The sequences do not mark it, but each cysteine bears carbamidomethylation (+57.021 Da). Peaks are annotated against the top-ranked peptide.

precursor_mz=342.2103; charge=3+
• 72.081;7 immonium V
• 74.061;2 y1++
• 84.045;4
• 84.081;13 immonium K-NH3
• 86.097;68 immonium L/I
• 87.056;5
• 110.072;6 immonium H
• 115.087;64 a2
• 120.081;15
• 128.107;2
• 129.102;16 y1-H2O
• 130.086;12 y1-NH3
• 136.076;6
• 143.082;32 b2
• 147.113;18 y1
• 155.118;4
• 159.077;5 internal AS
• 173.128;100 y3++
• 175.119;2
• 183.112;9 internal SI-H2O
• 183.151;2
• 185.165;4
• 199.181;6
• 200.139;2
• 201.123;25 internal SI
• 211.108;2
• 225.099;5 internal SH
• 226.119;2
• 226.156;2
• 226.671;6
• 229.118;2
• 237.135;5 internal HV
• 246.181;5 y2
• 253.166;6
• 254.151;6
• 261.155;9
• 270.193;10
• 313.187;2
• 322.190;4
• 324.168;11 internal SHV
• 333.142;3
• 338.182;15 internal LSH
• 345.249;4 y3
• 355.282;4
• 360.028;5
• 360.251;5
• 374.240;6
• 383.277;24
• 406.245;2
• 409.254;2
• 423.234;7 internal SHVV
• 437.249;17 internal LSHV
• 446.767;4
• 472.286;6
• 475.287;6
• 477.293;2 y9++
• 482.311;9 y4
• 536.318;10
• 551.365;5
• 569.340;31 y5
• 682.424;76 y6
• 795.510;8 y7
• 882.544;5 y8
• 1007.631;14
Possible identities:
* AASILSHVVK: 0.99
Mods: none
Calculated mass: 1023.6077 Da
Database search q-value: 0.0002
Measured neutral mass: 1023.609 Da
Residues whose order the peaks leave open: none

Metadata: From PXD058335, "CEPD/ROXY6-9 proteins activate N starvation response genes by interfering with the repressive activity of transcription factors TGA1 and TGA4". Species: Arabidopsis thaliana. Proximity labeling (TurboID) was used to identify proteins near the glutaredoxin-like protein ROXY9/CEPD in Arabidopsis roots, to understand how CEPDs activate nitrogen starvation response genes through TGA1/TGA4 transcription factors. Roots from UBQ10:HA2-TurboID-ROXY9 lines (cepd quadruple mutant background) and a UBQ10:HA2-TurboID control line, grown under full-nutrition or full-to-low nitrogen transfer regimes, were biotin-labeled in 4 independent experiments. Sample conditions: strain: Col-0; material: root; treatment: biotin 150 µM, 1 h; extract: streptavidin pull-down of biotinylated proteins. Digest: trypsin. The instrument in this experiment was Q Exactive HF. Charge deconvolution was applied to those fragments whose charge was readable.